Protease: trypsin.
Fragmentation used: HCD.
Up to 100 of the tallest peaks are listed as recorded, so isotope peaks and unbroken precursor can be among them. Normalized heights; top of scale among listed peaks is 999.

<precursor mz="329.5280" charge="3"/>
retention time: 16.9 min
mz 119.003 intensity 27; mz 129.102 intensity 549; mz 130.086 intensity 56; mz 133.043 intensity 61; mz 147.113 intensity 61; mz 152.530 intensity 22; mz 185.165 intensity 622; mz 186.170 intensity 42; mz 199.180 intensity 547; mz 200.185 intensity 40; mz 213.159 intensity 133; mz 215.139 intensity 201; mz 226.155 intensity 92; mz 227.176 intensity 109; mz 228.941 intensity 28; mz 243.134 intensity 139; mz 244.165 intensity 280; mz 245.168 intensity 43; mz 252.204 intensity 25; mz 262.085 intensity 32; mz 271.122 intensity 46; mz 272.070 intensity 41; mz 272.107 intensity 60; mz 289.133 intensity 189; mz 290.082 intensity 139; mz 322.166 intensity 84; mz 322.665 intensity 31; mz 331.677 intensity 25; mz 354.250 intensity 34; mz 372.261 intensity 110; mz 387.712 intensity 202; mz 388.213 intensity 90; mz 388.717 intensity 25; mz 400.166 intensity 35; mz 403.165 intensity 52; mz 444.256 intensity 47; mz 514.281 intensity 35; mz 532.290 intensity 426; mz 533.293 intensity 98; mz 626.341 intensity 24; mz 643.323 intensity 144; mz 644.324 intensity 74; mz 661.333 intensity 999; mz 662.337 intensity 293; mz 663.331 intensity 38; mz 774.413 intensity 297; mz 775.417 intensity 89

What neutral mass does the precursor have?
985.562 Da, found by subtracting 1.00728 from the m/z and multiplying the difference by 3.

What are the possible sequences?
- VIIEC[Carbamidomethyl]KPK [secure, 99%]

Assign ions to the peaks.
{"129.10": "y1-18", "130.09": "y1-17", "133.04": "C(cam) immonium", "147.11": "y1", "185.17": "a2", "186.17": "a2 isotope", "199.18": "internal II-28", "200.19": "internal II-28 isotope", "213.16": "b2", "215.14": "internal IE-28", "226.16": "y2-18", "227.18": "internal II", "243.13": "internal IE", "244.17": "y2", "245.17": "y2 isotope", "262.09": "internal EC[Carbamidomethyl]-28", "272.07": "internal EC[Carbamidomethyl]-18", "289.13": "internal C[Carbamidomethyl]K", "290.08": "internal EC[Carbamidomethyl]", "322.17": "y5-18(2+)", "322.67": "y5-18(2+) isotope", "354.25": "y3-18", "372.26": "y3", "387.71": "y6(2+)", "388.21": "y6(2+) isotope", "388.72": "y6(2+) 2nd isotope", "403.17": "internal IEC[Carbamidomethyl]", "444.26": "y7(2+)", "514.28": "y4-18", "532.29": "y4", "533.29": "y4 isotope", "643.32": "y5-18", "644.32": "y5-18 isotope", "661.33": "y5", "662.34": "y5 isotope", "774.41": "y6", "775.42": "y6 isotope"}

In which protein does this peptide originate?
Contactin-1 (CNTN1, Q12860, Homo sapiens), residues 432 to 439 (not unique: other genes encoding it, 1).

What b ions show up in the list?
b2.

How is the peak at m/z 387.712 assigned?
The peak at m/z 387.712 is the ion y6(2+), which here means the last 6 residues (IECKPK), charge 2+.

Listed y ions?
y1, y2, y3, y4, y5, y6 and y7.